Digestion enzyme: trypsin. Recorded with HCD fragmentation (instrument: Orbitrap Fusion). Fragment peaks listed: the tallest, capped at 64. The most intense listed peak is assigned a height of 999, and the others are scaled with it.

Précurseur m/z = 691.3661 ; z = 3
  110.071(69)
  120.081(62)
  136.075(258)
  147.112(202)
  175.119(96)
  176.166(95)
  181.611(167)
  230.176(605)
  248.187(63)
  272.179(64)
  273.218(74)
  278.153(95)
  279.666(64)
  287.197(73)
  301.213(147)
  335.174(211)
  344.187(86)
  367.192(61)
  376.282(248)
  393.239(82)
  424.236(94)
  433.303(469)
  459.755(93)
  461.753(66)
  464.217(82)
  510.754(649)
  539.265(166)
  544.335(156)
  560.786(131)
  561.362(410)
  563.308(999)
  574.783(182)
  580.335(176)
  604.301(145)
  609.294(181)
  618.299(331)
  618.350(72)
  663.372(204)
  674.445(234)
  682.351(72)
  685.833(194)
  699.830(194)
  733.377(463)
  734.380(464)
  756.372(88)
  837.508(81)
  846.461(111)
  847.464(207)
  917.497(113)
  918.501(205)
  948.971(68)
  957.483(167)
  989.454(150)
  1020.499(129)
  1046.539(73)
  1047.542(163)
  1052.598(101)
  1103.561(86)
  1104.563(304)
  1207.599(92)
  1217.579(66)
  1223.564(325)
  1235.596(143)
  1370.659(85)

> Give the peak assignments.
376.282,y1
433.303,y2
561.362,y3
674.445,y4
837.508,y5
1052.598,y8
287.197,b1
279.666,b3²⁺
344.187,b4²⁺
1020.499,b7
510.754,b7²⁺
539.265,b8²⁺
574.783,b9²⁺
1235.596,b10
618.299,b10²⁺
699.830,b11²⁺
756.372,b12²⁺
544.335,y3-NH3
1217.579,b10-H2O
609.294,b10-H2O²⁺
1207.599,a10
120.081,imm(F)
136.075,imm(Y)

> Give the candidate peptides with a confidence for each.
* (+229.16)-GRDEFADGASYLQGK(+229.16): 99%

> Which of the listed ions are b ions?
b1, b3, b4, b7, b8, b9, b10, b11 and b12.

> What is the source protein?
Ketol-acid reductoisomerase (NADP(+)) (ilvC, P58256), residues 24 to 38.

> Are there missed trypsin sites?
1 altogether: after R2.

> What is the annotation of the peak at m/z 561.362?
Peak m/z 561.362 -> y3: the last 3 residues (QGK), charge 1+.